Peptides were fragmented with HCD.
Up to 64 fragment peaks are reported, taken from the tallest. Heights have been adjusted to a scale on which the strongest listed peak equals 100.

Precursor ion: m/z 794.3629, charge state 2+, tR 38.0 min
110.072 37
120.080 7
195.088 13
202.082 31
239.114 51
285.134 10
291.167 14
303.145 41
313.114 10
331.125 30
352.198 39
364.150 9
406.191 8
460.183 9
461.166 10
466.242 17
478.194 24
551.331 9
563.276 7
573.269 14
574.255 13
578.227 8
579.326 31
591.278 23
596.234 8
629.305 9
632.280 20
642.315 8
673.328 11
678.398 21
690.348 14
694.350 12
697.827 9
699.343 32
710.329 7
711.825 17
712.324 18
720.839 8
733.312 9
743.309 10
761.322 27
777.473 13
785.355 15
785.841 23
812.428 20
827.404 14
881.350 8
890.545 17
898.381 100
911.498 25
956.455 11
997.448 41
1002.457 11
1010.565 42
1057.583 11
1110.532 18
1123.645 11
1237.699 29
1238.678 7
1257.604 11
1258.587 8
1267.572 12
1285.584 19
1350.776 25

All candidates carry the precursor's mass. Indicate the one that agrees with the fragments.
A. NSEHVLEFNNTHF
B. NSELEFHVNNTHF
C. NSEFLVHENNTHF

C, that is, NSEFLVHENNTHF.

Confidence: high, 99%
Explained peaks: y7 898.381, TH internal 239.114, y8 997.448, y2 303.145, H immonium 110.072, b2 202.082, b3 331.125, y6 761.322, b4 478.194, b5 591.278, y5 632.280, b11 1285.584, y9 1110.532, b12++ isotope 712.324, b12++ 711.825, precursor-H2O++ 785.355, b5-H2O 573.269, b6 690.348, b7 827.404, b5-NH3 574.255, b11-H2O 1267.572, y10 1257.604, b8 956.455, b4-NH3 461.166, b3-H2O 313.114, y6-H2O 743.309, y2-H2O 285.134, SEF internal 364.150, y10++ 629.305, b4-H2O 460.183, y7-NH3 881.350, F immonium 120.080